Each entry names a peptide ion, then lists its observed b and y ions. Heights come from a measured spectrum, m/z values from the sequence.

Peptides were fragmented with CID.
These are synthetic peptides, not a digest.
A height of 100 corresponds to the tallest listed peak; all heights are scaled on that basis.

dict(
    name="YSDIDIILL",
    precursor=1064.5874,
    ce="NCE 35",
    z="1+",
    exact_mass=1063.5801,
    mz=[366.130, 471.354, 479.214, 586.381, 594.241, 699.465, 707.325, 814.492, 820.409, 901.524, 933.493],
    intensity=[2, 1, 4, 1, 11, 1, 43, 1, 97, 1, 100],
    ann=["b3", "y4", "b4", "y5", "b5", "y6", "b6", "y7", "b7", "y8", "b8"]
)

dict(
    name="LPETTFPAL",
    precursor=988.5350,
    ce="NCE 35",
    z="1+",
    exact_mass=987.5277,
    mz=[300.192, 340.187, 441.234, 447.260, 542.282, 548.308, 649.356, 689.350, 778.398, 786.403, 857.440, 875.451],
    intensity=[5, 2, 5, 12, 8, 5, 3, 100, 1, 3, 21, 6],
    ann=["y3", "b3", "b4", "y4", "b5", "y5", "y6", "b6", "y7", "b7", "b8", "y8"]
)

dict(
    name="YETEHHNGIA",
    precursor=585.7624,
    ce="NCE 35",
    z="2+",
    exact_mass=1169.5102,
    mz=[203.139, 256.135, 260.160, 293.113, 324.664, 374.203, 389.186, 394.161, 399.164, 439.709, 456.186, 484.696, 504.231, 511.262, 523.203, 541.239, 648.321, 660.262, 777.364, 797.321, 878.411, 911.364, 968.386, 1007.454, 1081.470],
    intensity=[1, 1, 1, 7, 1, 1, 1, 2, 1, 9, 4, 35, 3, 4, 4, 100, 7, 2, 2, 5, 14, 2, 4, 1, 1],
    ann=["y2", "y5^2", "y3", "b2", "y6^2", "y4", "y7^2", "b3", "b6^2", "y8^2", "b7^2", "b8^2", "y9^2", "y5", "b4", "b9^2", "y6", "b5", "y7", "b6", "y8", "b7", "b8", "y9", "b9"]
)

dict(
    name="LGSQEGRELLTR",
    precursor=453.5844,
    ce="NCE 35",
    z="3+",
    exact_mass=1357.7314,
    mz=[171.113, 175.119, 195.129, 251.671, 258.145, 276.167, 316.192, 364.688, 386.203, 389.251, 394.243, 422.754, 429.209, 485.751, 487.275, 502.335, 515.246, 551.304, 572.267, 592.817, 594.820, 623.331, 631.377, 728.369, 787.478, 844.500, 857.411, 970.495],
    intensity=[6, 1, 1, 1, 2, 3, 1, 1, 1, 10, 1, 23, 2, 4, 20, 3, 2, 12, 1, 1, 42, 100, 2, 1, 1, 1, 1, 1],
    ann=["b2", "y1", "y3^2", "y4^2", "b3", "y2", "y5^2", "b7^2", "b4", "y3", "y6^2", "y7^2", "b8^2", "b9^2", "y8^2", "y4", "b5", "y9^2", "b6", "b11^2", "y10^2", "y11^2", "y5", "b7", "y6", "y7", "b8", "b9"]
)

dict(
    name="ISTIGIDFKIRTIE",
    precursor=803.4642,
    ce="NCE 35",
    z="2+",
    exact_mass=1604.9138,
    mz=[261.145, 302.171, 362.192, 415.255, 453.774, 472.277, 488.279, 511.287, 518.293, 567.830, 585.361, 596.340, 622.872, 631.377, 652.882, 673.396, 700.388, 703.406, 729.938, 746.922, 759.472, 847.456, 906.541, 975.551, 1021.568, 1088.635, 1134.652, 1191.673, 1244.736, 1304.757, 1345.784, 1405.805, 1458.868, 1492.837],
    intensity=[1, 3, 1, 3, 3, 8, 1, 4, 45, 11, 6, 27, 13, 45, 36, 18, 14, 54, 49, 43, 43, 4, 91, 7, 100, 25, 27, 98, 6, 11, 3, 5, 1, 1],
    ann=["y2", "b3", "y3", "b4", "y7^2", "b5", "b9^2", "y8^2", "y4", "y9^2", "b6", "y10^2", "b11^2", "y5", "y11^2", "b12^2", "b7", "y12^2", "b13^2", "y13^2", "y6", "b8", "y7", "b9", "y8", "b10", "y9", "y10", "b11", "y11", "b12", "y12", "b13", "y13"]
)

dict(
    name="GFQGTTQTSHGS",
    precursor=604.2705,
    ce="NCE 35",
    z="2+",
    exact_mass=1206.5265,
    mz=[205.097, 300.130, 333.156, 359.162, 387.162, 390.177, 488.210, 491.225, 502.226, 523.239, 551.749, 575.760, 592.273, 616.269, 717.316, 720.331, 818.364, 821.379, 875.385, 908.411, 1003.444, 1045.470],
    intensity=[8, 5, 16, 1, 14, 6, 39, 12, 77, 8, 14, 8, 10, 10, 47, 19, 22, 11, 100, 6, 12, 1],
    ann=["b2", "y3", "b3", "y7^2", "y4", "b4", "y5", "b5", "y10^2", "b10^2", "b11^2", "y11^2", "b6", "y6", "y7", "b7", "y8", "b8", "y9", "b9", "y10", "b10"]
)

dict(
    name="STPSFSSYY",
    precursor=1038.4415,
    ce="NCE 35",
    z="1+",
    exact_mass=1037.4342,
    mz=[286.140, 345.145, 373.172, 432.177, 519.209, 520.240, 607.272, 666.277, 694.304, 753.309, 850.362, 857.368, 951.409],
    intensity=[1, 1, 1, 1, 1, 2, 2, 4, 3, 1, 100, 18, 1],
    ann=["b3", "y2", "b4", "y3", "y4", "b5", "b6", "y5", "b7", "y6", "y7", "b8", "y8"]
)

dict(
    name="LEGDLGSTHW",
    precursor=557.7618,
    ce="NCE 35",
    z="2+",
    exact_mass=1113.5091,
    mz=[205.097, 243.134, 294.132, 300.155, 342.156, 350.674, 408.188, 415.182, 436.698, 443.204, 455.717, 501.220, 528.266, 530.236, 585.288, 587.257, 672.320, 700.341, 773.368, 815.368, 872.390, 910.427, 1001.432],
    intensity=[4, 33, 1, 3, 4, 1, 1, 17, 2, 5, 4, 5, 18, 12, 4, 58, 2, 25, 1, 6, 100, 10, 6],
    ann=["y1", "b2", "y5^2", "b3", "y2", "y6^2", "y7^2", "b4", "y8^2", "y3", "b9^2", "y9^2", "b5", "y4", "b6", "y5", "b7", "y6", "b8", "y7", "y8", "b9", "y9"]
)